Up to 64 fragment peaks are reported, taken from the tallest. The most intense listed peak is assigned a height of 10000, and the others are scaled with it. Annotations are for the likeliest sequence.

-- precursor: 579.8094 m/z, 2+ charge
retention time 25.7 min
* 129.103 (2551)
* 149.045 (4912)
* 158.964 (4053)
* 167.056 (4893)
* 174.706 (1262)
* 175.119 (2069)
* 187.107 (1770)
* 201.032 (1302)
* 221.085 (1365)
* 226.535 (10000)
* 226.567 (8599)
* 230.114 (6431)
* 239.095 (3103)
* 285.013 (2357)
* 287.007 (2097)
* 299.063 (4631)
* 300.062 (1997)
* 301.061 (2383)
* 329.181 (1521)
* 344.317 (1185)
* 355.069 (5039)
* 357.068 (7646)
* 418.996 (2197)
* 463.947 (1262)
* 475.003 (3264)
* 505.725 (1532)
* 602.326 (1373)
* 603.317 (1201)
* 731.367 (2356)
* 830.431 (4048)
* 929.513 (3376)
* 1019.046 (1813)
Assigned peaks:
175.119 y1
230.114 b2
329.181 b3
602.326 y6
731.367 y7
830.431 y8
929.513 y9
Call: TQVVEGAGEIR (high, 99%)
Modifications: none
Molecular formula: C48H83N15O18
Calculated monoisotopic mass: 1157.6041 Da
Cleavages seen: 5 of 10
Neutral mass: 1157.604 Da

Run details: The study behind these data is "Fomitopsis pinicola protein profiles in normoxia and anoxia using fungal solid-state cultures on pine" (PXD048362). Species of origin: Fomitopsis pinicola. For digestion, trypsin was used. Acquired on Orbitrap Exploris 480.